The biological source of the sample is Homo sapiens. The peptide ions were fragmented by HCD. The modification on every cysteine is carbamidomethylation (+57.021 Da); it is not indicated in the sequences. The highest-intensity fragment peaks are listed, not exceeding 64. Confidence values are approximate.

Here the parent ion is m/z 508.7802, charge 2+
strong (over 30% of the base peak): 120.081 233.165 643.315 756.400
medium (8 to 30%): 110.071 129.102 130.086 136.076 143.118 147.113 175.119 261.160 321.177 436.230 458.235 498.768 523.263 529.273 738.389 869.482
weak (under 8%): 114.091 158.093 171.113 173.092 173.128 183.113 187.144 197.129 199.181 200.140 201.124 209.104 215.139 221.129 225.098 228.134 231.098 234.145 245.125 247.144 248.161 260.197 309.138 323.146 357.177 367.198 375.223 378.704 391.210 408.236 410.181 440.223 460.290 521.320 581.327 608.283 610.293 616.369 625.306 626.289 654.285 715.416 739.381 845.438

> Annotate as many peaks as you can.
110.071  H immonium
120.081  F immonium
129.102  y1-H2O
130.086  y1-NH3
147.113  y1
200.140  int(LN-CO)
209.104  int(AH)
225.098  int(HS)
228.134  int(LN)
233.165  a2
234.145  y2
261.160  b2
321.177  y3
323.146  int(NAH)
378.704  y7++
410.181  int(NAHS)
436.230  int(LNAH)
440.223  y4-H2O
458.235  y4
529.273  y5
625.306  y6-H2O
626.289  y6-NH3
643.315  y6
738.389  y7-H2O
756.400  y7
869.482  y8

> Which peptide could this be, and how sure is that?
FLLNAHSSK
Confidence: 99%

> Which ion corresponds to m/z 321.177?
You are looking at y3 at m/z 321.177, which corresponds to the last 3 residues (SSK), charge 1+.